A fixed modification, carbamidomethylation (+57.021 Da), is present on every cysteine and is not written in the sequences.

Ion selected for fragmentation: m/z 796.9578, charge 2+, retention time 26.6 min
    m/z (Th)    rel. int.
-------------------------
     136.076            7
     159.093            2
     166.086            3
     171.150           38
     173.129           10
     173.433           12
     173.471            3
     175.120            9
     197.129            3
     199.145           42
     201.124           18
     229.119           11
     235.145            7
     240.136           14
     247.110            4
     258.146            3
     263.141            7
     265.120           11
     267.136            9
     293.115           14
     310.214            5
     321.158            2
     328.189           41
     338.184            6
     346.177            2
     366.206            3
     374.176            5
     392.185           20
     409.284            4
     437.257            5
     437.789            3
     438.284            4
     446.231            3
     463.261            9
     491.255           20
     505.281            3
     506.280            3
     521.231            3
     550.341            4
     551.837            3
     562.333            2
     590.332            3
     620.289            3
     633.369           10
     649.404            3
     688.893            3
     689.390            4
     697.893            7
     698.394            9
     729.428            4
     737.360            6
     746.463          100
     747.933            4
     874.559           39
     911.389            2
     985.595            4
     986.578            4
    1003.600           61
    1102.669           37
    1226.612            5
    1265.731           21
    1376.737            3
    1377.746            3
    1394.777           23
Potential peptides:
#1 VVEYVEKPVIVYR | 0.99
Molecular formula: C76H121N17O20
Calculated monoisotopic mass: 1591.8974 Da
Error: +2.3 ppm
Bond coverage: 11 of 12
Observed mass: 1591.901 Da
Fragment annotation:
- y1+, 175.120
- y2+, 338.184
- y3+, 437.257
- y4+, 550.341
- y5+, 649.404
- y6+, 746.463
- y7+, 874.559
- y7++, 437.789
- y8+, 1003.600
- y9+, 1102.669
- y9++, 551.837
- y10+, 1265.731
- y10++, 633.369
- y11+, 1394.777
- y11++, 697.893
- b2+, 199.145
- b3+, 328.189
- b4+, 491.255
- y2-NH3+, 321.158
- y6-NH3+, 729.428
- y8-H2O+, 985.595
- y8-NH3+, 986.578
- y11-NH3+, 1377.746
- y11-H2O++, 688.893
- a2+, 171.150
- a4+, 463.261
- PV internal, 197.129
- VE-CO internal, 201.124
- VE internal, 229.119
- YV-CO internal, 235.145
- EK-H2O internal, 240.136
- EK internal, 258.146
- YV internal, 263.141
- EY-CO internal, 265.120
- EY internal, 293.115
- PVI internal, 310.214
- VEY-H2O internal, 374.176
- VEY internal, 392.185
- PVIV internal, 409.284
- EYVE internal, 521.231
- Y immonium, 136.076
- y11-H2O++ isotope, 689.390
- y11++ isotope, 698.394

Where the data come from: Sample organism: Fusobacterium nucleatum subsp. nucleatum ATCC 23726. Sample details: strain: ATCC 23726. The peptides result from digestion with trypsin. Acquisition details: instrument Orbitrap Fusion, fragmentation HCD.